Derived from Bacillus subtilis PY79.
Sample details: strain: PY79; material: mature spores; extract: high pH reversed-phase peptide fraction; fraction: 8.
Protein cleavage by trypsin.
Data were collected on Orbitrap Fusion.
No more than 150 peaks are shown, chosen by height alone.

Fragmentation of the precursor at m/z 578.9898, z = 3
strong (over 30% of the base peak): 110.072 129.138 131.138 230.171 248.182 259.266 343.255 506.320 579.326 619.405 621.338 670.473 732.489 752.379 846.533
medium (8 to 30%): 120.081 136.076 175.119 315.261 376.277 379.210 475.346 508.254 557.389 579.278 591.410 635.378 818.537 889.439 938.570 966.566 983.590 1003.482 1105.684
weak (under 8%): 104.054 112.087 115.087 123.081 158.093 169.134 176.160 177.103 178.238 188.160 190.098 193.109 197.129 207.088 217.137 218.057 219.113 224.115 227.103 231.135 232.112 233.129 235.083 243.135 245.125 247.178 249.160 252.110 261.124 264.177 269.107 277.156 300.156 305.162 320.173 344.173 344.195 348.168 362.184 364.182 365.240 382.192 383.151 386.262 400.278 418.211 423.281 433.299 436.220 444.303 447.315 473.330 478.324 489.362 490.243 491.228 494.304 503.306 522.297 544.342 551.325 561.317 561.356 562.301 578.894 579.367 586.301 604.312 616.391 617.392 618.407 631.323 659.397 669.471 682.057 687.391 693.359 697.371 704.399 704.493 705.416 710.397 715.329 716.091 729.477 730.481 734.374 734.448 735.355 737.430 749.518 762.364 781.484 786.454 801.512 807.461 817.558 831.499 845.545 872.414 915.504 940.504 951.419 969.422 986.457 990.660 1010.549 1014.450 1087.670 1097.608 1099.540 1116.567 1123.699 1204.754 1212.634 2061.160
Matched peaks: 619.405 = b(3) | 110.072 = imm H | 846.533 = b(5) | 506.320 = b(2) | 621.338 = y(5) | 752.379 = y(6) | 732.489 = b(4) | 129.138 = reporter ion | 131.138 = reporter ion | 230.171 = cleaved tag | 343.255 = b(1) | 889.439 = y(7) | 379.210 = y(3) | 966.566 = b(6)-NH3 | 175.119 = y(1) | 120.081 = imm F | 508.254 = y(4) | 591.410 = a(3) | 1003.482 = y(8) | 983.590 = b(6) | 818.537 = a(5) | 315.261 = a(1) | 136.076 = imm Y | 158.093 = y(1)-NH3 | 362.184 = y(3)-NH3 | 1116.567 = y(9) | 986.457 = y(8)-NH3 | 478.324 = a(2) | 252.110 = int. NH | 269.107 = int. HM | 305.162 = y(2)-NH3 | 436.220 = y(7)-H2O++ | 1097.608 = b(7)-NH3 | 104.054 = imm M | 604.312 = y(5)-NH3 | 491.228 = y(4)-NH3 | 704.493 = a(4) | 249.160 = int. YI-CO | 300.156 = int. LEG | 243.135 = int. LE | 224.115 = int. NH-CO | 490.243 = y(4)-H2O | 383.151 = int. NHM | 1099.540 = y(9)-NH3 | 735.355 = y(6)-NH3 | 112.087 = imm R-NH3 | 277.156 = int. YI | 872.414 = y(7)-NH3 | 382.192 = int. HML | 1212.634 = y(10)-NH3 | 734.374 = y(6)-H2O
Call: (tmt)-LYILNHMLEGFR, near certain
PTMs: a TMT 6/10/11-plex tag on the N-terminus
Formula: C78[13C]4H128N19[15N]O19S
Calculated mass: 1733.9490 Da
Error: -0.8 ppm
Share of listed intensity explained: 59%
From protein: Oligopeptidase PepF (pepF, O31605)
Protein positions: 509-520
Organism: Bacillus subtilis
Precursor neutral mass: 1733.948 Da